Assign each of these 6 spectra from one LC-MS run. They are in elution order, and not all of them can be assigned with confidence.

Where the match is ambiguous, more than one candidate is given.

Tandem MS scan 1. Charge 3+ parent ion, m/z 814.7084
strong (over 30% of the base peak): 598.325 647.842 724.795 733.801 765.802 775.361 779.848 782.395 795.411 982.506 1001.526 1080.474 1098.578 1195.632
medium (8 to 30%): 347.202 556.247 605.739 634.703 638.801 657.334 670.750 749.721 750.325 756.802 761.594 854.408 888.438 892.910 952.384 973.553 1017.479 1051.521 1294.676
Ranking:
1. RS[+79.9663]DSQQAVKS[+79.9663]PPLLESPDATR (50%)
2. RSDS[+79.9663]QQAVKS[+79.9663]PPLLESPDATR (50%)
Localization is not certain.
Protein's organism: Homo sapiens
Assigned peaks (best match):
| m/z | ion |
|---|---|
| 598.325 | y11^2 |
| 982.506 | b9-98 |
| 1001.526 | y9 |
| 795.411 | y14^2 |
| 1195.632 | y11 |
| 1098.578 | y10 |
| 775.361 | y7 |
| 1080.474 | b9 |
| 888.438 | y8 |
| 952.384 | b8 |
| 854.408 | b8-98 |
| 347.202 | y3 |
| 556.247 | b5-98 |

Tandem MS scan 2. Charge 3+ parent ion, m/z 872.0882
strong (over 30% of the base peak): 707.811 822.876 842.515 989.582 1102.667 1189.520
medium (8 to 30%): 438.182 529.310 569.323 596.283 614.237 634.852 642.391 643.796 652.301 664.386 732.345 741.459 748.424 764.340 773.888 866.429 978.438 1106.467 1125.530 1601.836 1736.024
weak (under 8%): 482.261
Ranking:
1. KIEEAM[+15.9949]DGSET[+79.9663]PQLFTVLPEKR (85%)
Modifications: oxidation on M6 and phosphorylation on T11 | Matched intensity: 63% | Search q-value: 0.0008 | Protein's organism: Homo sapiens
Assigned peaks:
| m/z | ion |
|---|---|
| 989.582 | y8 |
| 1189.520 | b11-98 |
| 842.515 | y7 |
| 1102.667 | y9 |
| 707.811 | b13-98^2 |
| 529.310 | y4 |
| 1106.467 | b10 |
| 741.459 | y6 |
| 664.386 | y11^2 |
| 978.438 | b17-17^2 |
| 642.391 | y5 |
| 764.340 | b14-98^2 |
| 482.261 | b4-18 |

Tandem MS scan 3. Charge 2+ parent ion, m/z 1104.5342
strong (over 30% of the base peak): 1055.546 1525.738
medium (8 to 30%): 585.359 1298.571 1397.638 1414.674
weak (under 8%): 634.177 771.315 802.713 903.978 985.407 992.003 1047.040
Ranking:
1. LTRS[+79.9663]LPC[+57.0215]QVYVNHGENLK (30%)
2. LT[+79.9663]RSLPC[+57.0215]QVYVNHGENLK (15%)
3. LTRSLPC[+57.0215]QVY[+79.9663]VNHGENLK (10%)
Localization is not certain.
Assigned peaks (best match):
| m/z | ion |
|---|---|
| 1055.546 | parent-98^2 |
| 1397.638 | b11 |
| 1298.571 | b10 |

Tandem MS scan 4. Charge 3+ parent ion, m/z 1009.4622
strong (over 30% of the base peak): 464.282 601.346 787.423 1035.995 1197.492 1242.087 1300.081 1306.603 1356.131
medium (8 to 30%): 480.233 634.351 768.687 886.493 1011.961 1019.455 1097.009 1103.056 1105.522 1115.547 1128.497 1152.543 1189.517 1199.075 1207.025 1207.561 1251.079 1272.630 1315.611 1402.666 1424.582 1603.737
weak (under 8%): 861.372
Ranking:
1. SLVESVSSS[+79.9663]PNKESNEEEQVWHFLGK (30%)
2. SLVES[+79.9663]VSSSPNKESNEEEQVWHFLGK (20%)
3. S[+79.9663]LVESVSSSPNKESNEEEQVWHFLGK (20%)
4. SLVESVS[+79.9663]SSPNKESNEEEQVWHFLGK (10%)
Localization is not certain.
Assigned peaks (best match):
| m/z | ion |
|---|---|
| 1035.995 | y17^2 |
| 787.423 | y6 |
| 601.346 | y5 |
| 464.282 | y4 |
| 1306.603 | b23-98^2 |
| 1272.630 | y10 |
| 886.493 | y7 |

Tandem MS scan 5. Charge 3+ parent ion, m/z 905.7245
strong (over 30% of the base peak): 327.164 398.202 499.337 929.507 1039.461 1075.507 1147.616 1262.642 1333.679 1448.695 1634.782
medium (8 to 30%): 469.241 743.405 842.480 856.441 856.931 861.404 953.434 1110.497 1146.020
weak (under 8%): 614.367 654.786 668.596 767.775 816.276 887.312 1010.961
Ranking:
1. [+42.0106]-AAAAAAAGDS[+79.9663]DSWDADAFSVEDPVRK (95%)
2. [+42.0106]-AAAAAAAGDSDS[+79.9663]WDADAFSVEDPVRK (5%)
Localization is not certain.
Modifications: acetylation on the N-terminus and phosphorylation on S10 | Matched intensity: 85% | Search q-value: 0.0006 | Protein's organism: Homo sapiens
Assigned peaks (best match):
| m/z | ion |
|---|---|
| 327.164 | b4 |
| 499.337 | y4 |
| 398.202 | b5 |
| 1333.679 | y12 |
| 1039.461 | y19-98^2 |
| 1448.695 | y13 |
| 1147.616 | y10 |
| 929.507 | y8 |
| 1262.642 | y11 |
| 1634.782 | y14 |
| 1146.020 | y22-98^2 |
| 469.241 | b6 |
| 1110.497 | y21-98^2 |
| 743.405 | y6 |
| 861.404 | y15^2 |
| 842.480 | y7 |
| 953.434 | y17-98^2 |
| 1010.961 | y18-98^2 |
| 614.367 | y5 |

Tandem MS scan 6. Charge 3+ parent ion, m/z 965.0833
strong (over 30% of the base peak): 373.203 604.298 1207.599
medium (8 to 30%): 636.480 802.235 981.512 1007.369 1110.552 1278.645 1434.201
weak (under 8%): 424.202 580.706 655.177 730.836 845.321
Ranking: no confident match

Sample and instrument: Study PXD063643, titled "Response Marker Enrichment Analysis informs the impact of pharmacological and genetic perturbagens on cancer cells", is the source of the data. The sample was taken from Homo sapiens. Conditions of this sample: strain: MV4-11; material: acute myeloid leukaemia cell line cells; health: acute myeloid leukaemia; treatment: cytarabine; dose: 2 µM; time: 6 h; extract: phosphopeptide enrichment (TiO2). Digestion of the proteins employed trypsin. Which instrument? Q Exactive.